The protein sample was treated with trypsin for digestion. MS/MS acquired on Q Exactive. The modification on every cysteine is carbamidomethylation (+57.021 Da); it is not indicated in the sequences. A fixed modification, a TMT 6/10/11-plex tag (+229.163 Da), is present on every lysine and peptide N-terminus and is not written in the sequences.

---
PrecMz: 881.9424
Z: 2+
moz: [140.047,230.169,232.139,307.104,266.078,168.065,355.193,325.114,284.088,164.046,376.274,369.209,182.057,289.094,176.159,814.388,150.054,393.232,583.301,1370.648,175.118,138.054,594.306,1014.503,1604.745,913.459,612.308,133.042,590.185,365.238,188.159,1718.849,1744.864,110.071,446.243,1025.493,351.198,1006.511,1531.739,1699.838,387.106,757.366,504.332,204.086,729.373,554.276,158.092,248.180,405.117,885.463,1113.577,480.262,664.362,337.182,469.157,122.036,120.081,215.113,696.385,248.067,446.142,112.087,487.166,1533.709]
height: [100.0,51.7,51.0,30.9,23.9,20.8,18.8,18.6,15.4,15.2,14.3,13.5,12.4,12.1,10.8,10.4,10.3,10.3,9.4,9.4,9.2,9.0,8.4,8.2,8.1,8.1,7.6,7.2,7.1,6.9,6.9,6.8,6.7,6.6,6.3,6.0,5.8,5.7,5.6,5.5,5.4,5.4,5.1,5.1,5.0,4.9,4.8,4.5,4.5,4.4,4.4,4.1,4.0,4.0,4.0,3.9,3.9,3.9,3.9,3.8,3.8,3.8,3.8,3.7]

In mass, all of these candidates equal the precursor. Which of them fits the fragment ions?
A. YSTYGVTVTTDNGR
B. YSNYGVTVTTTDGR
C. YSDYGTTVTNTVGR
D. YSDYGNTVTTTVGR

Answer: B
Matched b and y fragment ions: 6 for A, 13 for B, 6 for C and 6 for D.

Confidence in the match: 99%
Peak labels:
immonium R-NH3 112.087
y1-NH3 158.092
y1 175.118
y2-NH3 215.113
cleaved tag 230.169
y2 232.139
a1 365.238
b1 393.232
b2 480.262
b3 594.306
a4 729.373
b4 757.366
b5 814.388
a6 885.463
b6 913.459
y10 1006.511
b7 1014.503
b8 1113.577
y13 1370.648
b12 1531.739